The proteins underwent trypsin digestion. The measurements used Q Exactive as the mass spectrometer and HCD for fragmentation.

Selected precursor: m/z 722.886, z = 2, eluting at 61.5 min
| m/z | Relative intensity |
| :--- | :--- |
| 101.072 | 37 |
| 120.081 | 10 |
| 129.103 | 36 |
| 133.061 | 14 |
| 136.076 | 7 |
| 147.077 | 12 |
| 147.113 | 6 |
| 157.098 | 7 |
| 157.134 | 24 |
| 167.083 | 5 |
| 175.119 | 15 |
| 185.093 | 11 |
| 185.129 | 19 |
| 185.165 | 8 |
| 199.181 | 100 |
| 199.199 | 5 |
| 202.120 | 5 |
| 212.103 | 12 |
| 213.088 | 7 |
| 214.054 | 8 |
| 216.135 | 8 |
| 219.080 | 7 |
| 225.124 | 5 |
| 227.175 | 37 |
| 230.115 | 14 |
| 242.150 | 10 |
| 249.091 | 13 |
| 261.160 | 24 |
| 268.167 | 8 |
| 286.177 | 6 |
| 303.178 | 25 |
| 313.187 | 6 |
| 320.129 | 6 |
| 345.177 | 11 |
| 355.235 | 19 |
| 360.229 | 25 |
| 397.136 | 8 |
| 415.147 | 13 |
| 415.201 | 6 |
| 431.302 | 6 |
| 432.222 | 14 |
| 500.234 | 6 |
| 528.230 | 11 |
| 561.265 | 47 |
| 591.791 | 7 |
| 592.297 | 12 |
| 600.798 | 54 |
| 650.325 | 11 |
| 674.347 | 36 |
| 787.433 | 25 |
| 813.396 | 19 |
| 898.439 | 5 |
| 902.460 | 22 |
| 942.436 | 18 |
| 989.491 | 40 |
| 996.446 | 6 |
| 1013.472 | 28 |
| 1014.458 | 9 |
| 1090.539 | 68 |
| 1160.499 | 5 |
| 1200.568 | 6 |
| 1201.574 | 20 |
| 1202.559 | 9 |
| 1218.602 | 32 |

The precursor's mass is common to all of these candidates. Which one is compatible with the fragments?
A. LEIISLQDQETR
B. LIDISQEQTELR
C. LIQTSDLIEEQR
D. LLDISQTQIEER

Result: C, LIQTSDLIEEQR.

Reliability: 99%
Labelled peaks:
immonium Q 101.072
y1 175.119
a2 199.181
QT-CO internal 202.120
QT-H2O internal 212.103
b2 227.175
QT internal 230.115
IQ internal 242.150
y2 303.178
b3 355.235
y3 432.222
IEEQ internal 500.234
y4 561.265
y10-H2O^2 600.798
y5 674.347
y6 787.433
y7 902.460
y8 989.491
y9 1090.539
y10-NH3 1201.574
y10 1218.602